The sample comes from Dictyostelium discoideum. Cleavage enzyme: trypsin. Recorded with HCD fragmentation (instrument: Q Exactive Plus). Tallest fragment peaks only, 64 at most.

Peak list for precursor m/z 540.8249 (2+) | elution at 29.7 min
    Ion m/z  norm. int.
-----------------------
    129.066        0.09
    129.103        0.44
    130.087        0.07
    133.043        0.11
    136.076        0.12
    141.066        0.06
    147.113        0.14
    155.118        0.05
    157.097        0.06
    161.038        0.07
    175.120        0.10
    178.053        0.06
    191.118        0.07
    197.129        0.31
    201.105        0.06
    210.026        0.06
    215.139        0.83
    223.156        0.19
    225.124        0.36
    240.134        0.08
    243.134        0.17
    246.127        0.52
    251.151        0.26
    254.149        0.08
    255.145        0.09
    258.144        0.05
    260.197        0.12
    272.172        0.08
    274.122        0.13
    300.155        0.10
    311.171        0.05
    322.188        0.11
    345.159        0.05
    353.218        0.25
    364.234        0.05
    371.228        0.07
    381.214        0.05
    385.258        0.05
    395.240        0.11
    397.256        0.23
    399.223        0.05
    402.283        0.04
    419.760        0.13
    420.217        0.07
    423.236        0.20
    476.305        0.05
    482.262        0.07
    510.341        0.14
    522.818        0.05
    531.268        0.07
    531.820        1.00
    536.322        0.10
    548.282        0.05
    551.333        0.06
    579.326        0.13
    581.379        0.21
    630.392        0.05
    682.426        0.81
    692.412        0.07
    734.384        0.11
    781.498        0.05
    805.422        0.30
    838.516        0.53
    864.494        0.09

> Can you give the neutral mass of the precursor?
In daltons, 1079.635, from (m/z − 1.00728) × 2.

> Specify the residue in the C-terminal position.
K, that is, lysine.

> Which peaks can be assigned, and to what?
129.103 y(1)-H2O
130.087 y(1)-NH3
147.113 y(1)
157.097 GV internal
215.139 a(2)
223.156 LH-CO internal
225.124 b(2)-H2O
240.134 GVT-H2O internal
243.134 b(2)
251.151 LH internal
258.144 GVT internal
260.197 y(2)
300.155 b(3)
322.188 ALH internal
364.234 LHI internal
371.228 a(4)
381.214 b(4)-H2O
397.256 y(3)
399.223 b(4)
419.760 y(8)²⁺
423.236 TALH internal
476.305 y(9)²⁺
482.262 b(5)-H2O
510.341 y(4)
531.820 prec-H2O²⁺
581.379 y(5)
682.426 y(6)
781.498 y(7)
838.516 y(8)

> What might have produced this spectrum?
{"ELGVTALHIK": "99%"}

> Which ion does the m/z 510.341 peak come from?
m/z: 510.341 | Ion: y(4) | Description: the last 4 residues (LHIK), charge 1+